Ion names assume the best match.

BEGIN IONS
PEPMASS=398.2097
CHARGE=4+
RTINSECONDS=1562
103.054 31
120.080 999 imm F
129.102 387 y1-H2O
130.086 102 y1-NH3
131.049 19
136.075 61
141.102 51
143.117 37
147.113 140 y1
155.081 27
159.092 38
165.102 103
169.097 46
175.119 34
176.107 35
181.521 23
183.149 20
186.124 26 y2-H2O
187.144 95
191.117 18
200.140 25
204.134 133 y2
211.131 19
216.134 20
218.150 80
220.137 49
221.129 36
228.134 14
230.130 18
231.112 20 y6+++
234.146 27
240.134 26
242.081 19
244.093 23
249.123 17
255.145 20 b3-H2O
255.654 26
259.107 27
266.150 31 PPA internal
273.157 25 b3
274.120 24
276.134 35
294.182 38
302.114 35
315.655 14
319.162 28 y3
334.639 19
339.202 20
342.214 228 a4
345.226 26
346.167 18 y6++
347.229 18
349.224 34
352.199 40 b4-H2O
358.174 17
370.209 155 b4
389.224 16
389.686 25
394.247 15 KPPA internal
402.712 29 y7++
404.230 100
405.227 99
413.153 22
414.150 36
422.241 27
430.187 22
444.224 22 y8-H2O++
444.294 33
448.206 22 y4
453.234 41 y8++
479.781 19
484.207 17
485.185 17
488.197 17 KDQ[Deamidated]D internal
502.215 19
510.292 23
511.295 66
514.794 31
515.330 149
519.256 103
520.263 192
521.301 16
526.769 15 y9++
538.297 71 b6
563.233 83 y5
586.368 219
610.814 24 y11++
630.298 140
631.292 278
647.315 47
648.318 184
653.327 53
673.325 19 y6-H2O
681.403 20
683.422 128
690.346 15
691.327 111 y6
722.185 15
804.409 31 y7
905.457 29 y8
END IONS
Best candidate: GSKPPAFTLKDQ[Deamidated]DGK 0.99
Monoisotopic mass: 1588.8097 Da | Intensity explained: 45% | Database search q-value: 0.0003 | Protein match: Peroxiredoxin Q, chloroplastic (KIW84_040684, A0A9D5AKE0) | Taxon: Pisum sativum | Stretches of unproven order: G1-K3, P5-A6

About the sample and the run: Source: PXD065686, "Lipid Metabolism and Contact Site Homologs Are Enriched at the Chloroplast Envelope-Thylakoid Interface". The sample derives from Lathyrus oleraceus. Experimental condition: material: chloroplast membrane fraction; extract: sucrose gradient membrane fraction, in-gel tryptic digest. Digest: trypsin. Acquisition instrument: Orbitrap Eclipse.